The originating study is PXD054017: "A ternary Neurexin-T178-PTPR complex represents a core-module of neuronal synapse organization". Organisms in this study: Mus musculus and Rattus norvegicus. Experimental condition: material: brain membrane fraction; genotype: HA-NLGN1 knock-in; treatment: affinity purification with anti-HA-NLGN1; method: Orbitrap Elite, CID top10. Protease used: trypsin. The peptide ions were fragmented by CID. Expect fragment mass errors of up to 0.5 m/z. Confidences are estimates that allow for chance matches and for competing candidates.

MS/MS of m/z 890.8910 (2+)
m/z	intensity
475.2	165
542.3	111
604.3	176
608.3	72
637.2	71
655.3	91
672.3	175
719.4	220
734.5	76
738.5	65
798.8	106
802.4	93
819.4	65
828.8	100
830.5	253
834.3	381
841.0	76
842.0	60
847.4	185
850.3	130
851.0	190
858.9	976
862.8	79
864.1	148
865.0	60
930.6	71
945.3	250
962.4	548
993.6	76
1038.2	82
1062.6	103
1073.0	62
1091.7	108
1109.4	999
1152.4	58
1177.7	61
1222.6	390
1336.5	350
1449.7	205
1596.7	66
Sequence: SPM(ox)LNLFQDDEGGEGR
Estimated confidence: 0.99
Alternatives: none
PTMs: oxidation on M3
Monoisotopic mass: 1779.7734 Da
Precursor mass error: -3.3 ppm
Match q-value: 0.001
Neutral mass: 1779.767 Da
Order not shown by the fragments: G12-R16
Peak labels: 475.2 = y(5), 542.3 = b(5)-NH3, 604.3 = y(6), 655.3 = b(6)-NH3, 672.3 = b(6), 719.4 = y(7), 798.8 = y(14)++, 802.4 = b(7)-NH3, 819.4 = b(7), 834.3 = y(8), 847.4 = y(15)++, 930.6 = b(8)-NH3, 945.3 = y(9)-NH3, 962.4 = y(9), 1062.6 = b(9), 1109.4 = y(10), 1177.7 = b(10), 1222.6 = y(11), 1336.5 = y(12), 1449.7 = y(13), 1596.7 = y(14)